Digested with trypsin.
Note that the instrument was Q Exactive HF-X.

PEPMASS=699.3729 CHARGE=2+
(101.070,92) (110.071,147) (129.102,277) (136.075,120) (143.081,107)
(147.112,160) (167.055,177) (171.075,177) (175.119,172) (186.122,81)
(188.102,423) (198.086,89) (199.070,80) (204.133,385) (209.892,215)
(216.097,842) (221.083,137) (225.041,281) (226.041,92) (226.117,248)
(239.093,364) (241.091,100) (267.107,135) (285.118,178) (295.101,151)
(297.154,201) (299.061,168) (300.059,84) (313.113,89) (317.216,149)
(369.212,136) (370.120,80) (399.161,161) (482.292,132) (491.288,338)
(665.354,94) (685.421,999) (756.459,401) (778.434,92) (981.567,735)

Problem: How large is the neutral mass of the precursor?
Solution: From (m/z − 1.00728) × 2 we get 1396.731 Da.

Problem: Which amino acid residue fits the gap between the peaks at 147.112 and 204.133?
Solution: Delta = 57.021; match: glycine (G) (residue mass 57.021).

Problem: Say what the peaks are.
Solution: y1 +K at 147.112, y2 +G at 204.133, y3 +I at 317.216, y7 at 685.421, y8 +A at 756.459, y10 +PQ at 981.567, y10++ at 491.288, b2 +NT at 216.097, y1-H2O at 129.102, y2-H2O at 186.122, b2-H2O at 198.086, b2-NH3 at 199.070, b3-H2O at 285.118, b4-H2O at 399.161, a2 at 188.102, internal-PQ at 226.117, internal-PQA at 297.154, internal-PGTL at 369.212, internal-PGTLI at 482.292, immonium Q at 101.070

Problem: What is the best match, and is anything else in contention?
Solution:
* NTSNPQAPGTLIGK (prob. 99%)

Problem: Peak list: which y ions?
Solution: y1, y2, y3, y7, y8 and y10.

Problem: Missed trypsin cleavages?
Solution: No.

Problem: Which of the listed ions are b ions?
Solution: b2.